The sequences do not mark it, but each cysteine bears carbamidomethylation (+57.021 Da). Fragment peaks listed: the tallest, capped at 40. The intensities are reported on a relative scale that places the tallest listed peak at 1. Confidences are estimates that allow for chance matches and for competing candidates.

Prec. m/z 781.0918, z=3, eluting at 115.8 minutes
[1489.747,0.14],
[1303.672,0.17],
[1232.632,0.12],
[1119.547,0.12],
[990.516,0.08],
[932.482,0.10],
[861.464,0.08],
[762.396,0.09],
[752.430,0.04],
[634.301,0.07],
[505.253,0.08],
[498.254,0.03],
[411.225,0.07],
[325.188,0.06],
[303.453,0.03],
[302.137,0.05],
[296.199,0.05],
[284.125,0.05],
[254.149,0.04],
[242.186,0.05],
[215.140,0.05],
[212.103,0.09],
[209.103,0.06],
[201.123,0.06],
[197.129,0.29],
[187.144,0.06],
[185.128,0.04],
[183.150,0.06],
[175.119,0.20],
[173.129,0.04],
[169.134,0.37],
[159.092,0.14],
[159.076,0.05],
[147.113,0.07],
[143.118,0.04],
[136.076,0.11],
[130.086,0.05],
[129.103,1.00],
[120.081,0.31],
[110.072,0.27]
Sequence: IKPVVDSLWALEEVKEAMQR (0.99)
Chemical formula: C105H173N27O31S
Theoretical neutral mass: 2340.2512 Da
Precursor error: +1.0 ppm
Share of listed intensity explained: 30%
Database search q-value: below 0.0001
Species: Felis catus
Neutral mass: 2340.254 Da
Fragment ions: 175.119 (y1 +R), 505.253 (y4 +AMQ), 634.301 (y5 +E), 762.396 (y6 +K), 861.464 (y7 +V), 1119.547 (y9 +EE), 1232.632 (y10 +L), 1303.672 (y11 +A), 1489.747 (y12 +W), 242.186 (b2 +IK), 284.125 (int. VDS-H2O), 296.199 (int. PVV), 302.137 (int. VDS), 411.225 (int. PVVD), 498.254 (int. PVVDS), 159.092 (W immonium)

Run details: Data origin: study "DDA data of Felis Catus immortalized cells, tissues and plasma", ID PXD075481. The biological material was derived from Felis catus. Sample details: material: brain tissue; health: healthy. enzyme=trypsin. Acquired on Q Exactive HF with HCD.